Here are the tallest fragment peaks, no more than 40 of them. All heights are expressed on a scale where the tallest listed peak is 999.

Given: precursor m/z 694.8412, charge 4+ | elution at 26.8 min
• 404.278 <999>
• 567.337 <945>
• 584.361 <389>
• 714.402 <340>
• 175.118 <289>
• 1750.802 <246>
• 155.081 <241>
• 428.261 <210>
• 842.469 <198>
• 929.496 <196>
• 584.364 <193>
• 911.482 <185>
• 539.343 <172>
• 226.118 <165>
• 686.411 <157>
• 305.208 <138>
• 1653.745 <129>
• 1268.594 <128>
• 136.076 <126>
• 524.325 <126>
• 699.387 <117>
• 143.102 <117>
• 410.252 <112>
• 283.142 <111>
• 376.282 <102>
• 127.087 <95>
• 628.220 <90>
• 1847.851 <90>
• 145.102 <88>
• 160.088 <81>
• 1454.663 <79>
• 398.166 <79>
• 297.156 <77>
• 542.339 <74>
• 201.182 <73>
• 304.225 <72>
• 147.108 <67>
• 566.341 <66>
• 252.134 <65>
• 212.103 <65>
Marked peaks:
y1+	175.118
y5+	584.364
y6+	699.387
y13+	1268.594
y15+	1454.663
y18+	1653.745
y19+	1750.802
y20+	1847.851
b1+	404.278
b2+	567.337
b3+	714.402
b4+	842.469
b5+	929.496
b5-H2O+	911.482
a1+	376.282
a2+	539.343
a3+	686.411
internal PG-CO	127.087
internal PG	155.081
internal GPG	212.103
internal PGA	226.118
internal PPG	252.134
internal PGAA	297.156
internal PGGAD	398.166
internal GPVR	410.252
Imm-Y	136.076
cleaved tag	305.208
Suggested sequence: (+304.21)-VYFQSPPGAAGEGPGGADDDGPVRR
Est. probability: 0.99
Molecular formula: C113[13C]7H182N35[15N]O40 | Precursor error: -5.8 ppm | Share of listed intensity explained: 79% | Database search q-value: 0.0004 | Species: Mus musculus | Order not shown by the fragments: G8-A10, G11-E12, G13-D19, G21-R24

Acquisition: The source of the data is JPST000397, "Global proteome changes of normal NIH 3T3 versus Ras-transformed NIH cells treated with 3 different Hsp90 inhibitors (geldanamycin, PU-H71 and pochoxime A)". Sampled organism(s): Mus musculus. Conditions of this sample: material: cultured fibroblast cells; time: 24 h treatment; medium: DMEM with 10% fetal bovine serum; mixed in run: normal NIH-3T3 and Ras-transformed NIH-3T3 cells treated with vehicle (DMSO), geldanamycin, PU-H71 or pochoxime A. The digesting enzyme was trypsin. What were the spectra measured on? TripleTOF 5600.